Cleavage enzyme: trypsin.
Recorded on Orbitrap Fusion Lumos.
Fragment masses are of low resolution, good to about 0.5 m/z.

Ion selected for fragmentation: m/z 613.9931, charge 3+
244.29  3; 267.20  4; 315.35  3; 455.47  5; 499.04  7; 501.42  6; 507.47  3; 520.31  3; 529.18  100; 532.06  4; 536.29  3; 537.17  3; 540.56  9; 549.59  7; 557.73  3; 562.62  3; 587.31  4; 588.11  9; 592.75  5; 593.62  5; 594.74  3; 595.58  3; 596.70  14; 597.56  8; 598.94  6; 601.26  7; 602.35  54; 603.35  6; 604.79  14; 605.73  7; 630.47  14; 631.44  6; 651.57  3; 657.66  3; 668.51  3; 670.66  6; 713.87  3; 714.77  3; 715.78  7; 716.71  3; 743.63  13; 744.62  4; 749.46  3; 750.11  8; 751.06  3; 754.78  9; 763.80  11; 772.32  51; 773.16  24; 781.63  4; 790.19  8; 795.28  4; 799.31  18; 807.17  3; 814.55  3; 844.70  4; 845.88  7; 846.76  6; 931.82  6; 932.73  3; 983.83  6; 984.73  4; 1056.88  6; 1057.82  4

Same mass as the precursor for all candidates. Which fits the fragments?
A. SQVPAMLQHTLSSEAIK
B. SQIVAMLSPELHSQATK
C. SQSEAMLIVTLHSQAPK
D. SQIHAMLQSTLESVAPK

Choice D, SQIHAMLQSTLESVAPK.

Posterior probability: 99%
Peak annotations: y2 244.29, y3 315.35, y5 501.42, y6 630.47, y7 743.63, b5 537.17, b13 2+ 713.87, b14 2+ 763.80, b15 2+ 799.31, b10-H2O 2+ 540.56, b11-H2O 2+ 596.70, b14-H2O 2+ or b14-NH3 2+ 754.78, y6 13C 631.44, y7 13C 744.62